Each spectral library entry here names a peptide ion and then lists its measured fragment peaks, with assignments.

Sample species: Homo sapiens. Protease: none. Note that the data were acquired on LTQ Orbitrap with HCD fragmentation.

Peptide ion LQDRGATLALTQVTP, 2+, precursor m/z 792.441
110.07   25
116.07   39 "y1"
120.08   25
126.05   11
129.10   48
136.08   30
138.05   9
155.08   9
199.11   11 "y2-H2O"
201.12   24 "internal VT"
215.14   16 "internal TL"
217.12   48 "y2"
228.13   12 "internal QV"
230.11   38 "internal TQ"
268.16   13
312.15   13
329.18   16 "a3"
430.23   12 "internal TQVT"
463.75   36 "b9 2+"
505.27   11
520.30   20 "b10 2+"
561.81   43 "b11-H2O 2+"
570.33   13
570.82   25 "b11 2+"
625.84   25 "b12-H2O 2+"
634.85   13 "b12 2+"
684.38   15 "b13 2+"
734.91   12 "b14 2+"
742.38   13 "b7"
855.46   34 "b8"
926.50   100 "b9"
966.43   9
1011.59   14 "a10"
1039.58   64 "b10"
1122.63   22 "b11-H2O"
1140.63   47 "b11"
1240.69   11 "a12"
1268.69   39 "b12"
1339.77   35 "a13"
1367.76   30 "b13"
Posterior probability: 0.99

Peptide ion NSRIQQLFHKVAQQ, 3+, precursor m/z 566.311
110.07   43 "H immonium"
120.08   84 "F immonium"
129.10   95
130.05   47 "y1-NH3"
136.08   39
147.08   85 "y1"
202.11   20
219.15   52
284.18   21
364.19   26 "b6 2+"
483.93   29
485.28   29 "internal SRIQ"
539.33   29
554.96   25
560.63   41 "prec-NH3 3+"
561.31   45
562.80   18 "b9 2+"
599.32   35 "b5"
626.85   34 "b10 2+"
627.35   34 "b10 2+ isotope"
662.18   24
662.38   41
662.58   20
667.38   31 "b11-H2O 2+"
676.38   30 "b11 2+"
676.87   38
682.87   19
693.39   38
710.39   39 "y6"
711.90   38 "b12 2+"
725.39   66
726.39   100
727.38   71 "b6"
767.91   18
775.93   63 "b13 2+"
840.46   38 "b7"
857.46   22 "y7"
890.45   18
987.54   36 "b8"
1124.58   21 "b9"
Posterior probability: 0.99